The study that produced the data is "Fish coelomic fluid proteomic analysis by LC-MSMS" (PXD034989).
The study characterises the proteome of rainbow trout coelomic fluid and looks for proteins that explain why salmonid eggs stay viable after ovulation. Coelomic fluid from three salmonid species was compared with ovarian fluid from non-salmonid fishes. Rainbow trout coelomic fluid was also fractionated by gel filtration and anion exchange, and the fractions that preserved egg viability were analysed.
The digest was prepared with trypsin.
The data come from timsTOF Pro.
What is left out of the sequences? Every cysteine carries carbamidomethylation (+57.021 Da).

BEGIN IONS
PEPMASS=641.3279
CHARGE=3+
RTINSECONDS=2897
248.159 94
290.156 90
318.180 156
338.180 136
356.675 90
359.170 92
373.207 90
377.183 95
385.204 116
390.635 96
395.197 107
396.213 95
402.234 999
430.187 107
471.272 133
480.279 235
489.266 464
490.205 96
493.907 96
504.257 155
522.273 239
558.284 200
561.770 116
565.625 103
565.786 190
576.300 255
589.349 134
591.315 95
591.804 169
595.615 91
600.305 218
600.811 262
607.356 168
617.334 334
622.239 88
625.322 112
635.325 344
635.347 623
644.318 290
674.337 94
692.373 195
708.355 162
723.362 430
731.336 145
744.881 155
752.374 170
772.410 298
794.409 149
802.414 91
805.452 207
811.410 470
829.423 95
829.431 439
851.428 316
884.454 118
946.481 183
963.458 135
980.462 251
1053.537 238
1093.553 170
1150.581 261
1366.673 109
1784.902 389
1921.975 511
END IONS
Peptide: HPTVSIHGIEGAFSSPGTK (very high)
Mods: none; Chemical formula: C85H132N24O27; Error: -3.9 ppm; Intensity explained: 71%; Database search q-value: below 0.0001; Measured neutral mass: 1920.962 Da; Order not fixed by the main ion series: P2-S5, P16-G17, T18-K19
What each peak is:
y(2)	248.159
y(4)	402.234
y(5)	489.266
y(6)	576.300
y(7)	723.362
y(8)	794.409
y(9)	851.428
y(10)	980.462
y(11)	1093.553
y(12)	1150.581
y(13)^2	644.318
y(18)	1784.902
b(5)	522.273
b(6)	635.347
b(6)^2	318.180
b(7)	772.410
b(8)	829.431
b(12)^2	600.305
y(4)-17	385.204
y(6)-18	558.284
y(10)-17	963.458
y(18)-17^2	884.454
b(5)-18	504.257
b(6)-18	617.334
b(8)-18	811.410
b(10)-18	1053.537
b(12)-18^2	591.315
b(14)-18^2	708.355
a(6)	607.356
parent-18^3	635.325
parent	1921.975
internal-SIH	338.180
b(12)^2 13C	600.811